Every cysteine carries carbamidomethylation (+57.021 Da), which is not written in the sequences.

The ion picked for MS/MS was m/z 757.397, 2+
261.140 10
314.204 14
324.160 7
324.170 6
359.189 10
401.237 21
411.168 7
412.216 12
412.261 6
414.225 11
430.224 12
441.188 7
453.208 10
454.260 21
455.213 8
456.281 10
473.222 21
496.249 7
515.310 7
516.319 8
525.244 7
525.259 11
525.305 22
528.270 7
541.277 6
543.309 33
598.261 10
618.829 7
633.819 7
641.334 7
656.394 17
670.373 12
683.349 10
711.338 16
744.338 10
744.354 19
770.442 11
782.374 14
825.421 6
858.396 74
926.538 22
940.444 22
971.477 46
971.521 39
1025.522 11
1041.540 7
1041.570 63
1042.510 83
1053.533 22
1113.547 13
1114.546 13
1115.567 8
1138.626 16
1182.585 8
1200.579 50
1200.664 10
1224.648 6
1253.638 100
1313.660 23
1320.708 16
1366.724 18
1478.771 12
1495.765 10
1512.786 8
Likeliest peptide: SLISAALNRDPDIE
Certainty: confident
Not ruled out: n/a
Modifications: none
Elemental formula: C64H108N18O24
Calculated mass: 1512.7784 Da
Share of listed intensity explained: 63%
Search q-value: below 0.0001
From protein: Protein-glutamate methylesterase/protein-glutamine glutaminase 1 (cheB1, O87717)
Taxon: Caulobacter vibrioides
Termini: one end was not made by the enzyme
Order not shown by the fragments: S1-L2
What each peak is:
261.14,y2
473.22,y4
744.35,y6
858.40,y7
971.48,y8
1042.51,y9
1113.55,y10
1200.58,y11
1313.66,y12
314.20,b3
401.24,b4
543.31,b6
656.39,b7
770.44,b8
926.54,b9
1041.57,b10
1138.63,b11
1253.64,b12
1366.72,b13
455.21,y4-H2O
1182.59,y11-H2O
454.26,b5-H2O
525.31,b6-H2O
1114.55,y10 isotope

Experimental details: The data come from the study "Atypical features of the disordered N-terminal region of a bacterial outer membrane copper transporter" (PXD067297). Sample source (organism): Caulobacter vibrioides NA1000. Sample conditions: strain: NA1000; medium: PYE. Enzymatic digestion was performed using trypsin. The data come from timsTOF Pro.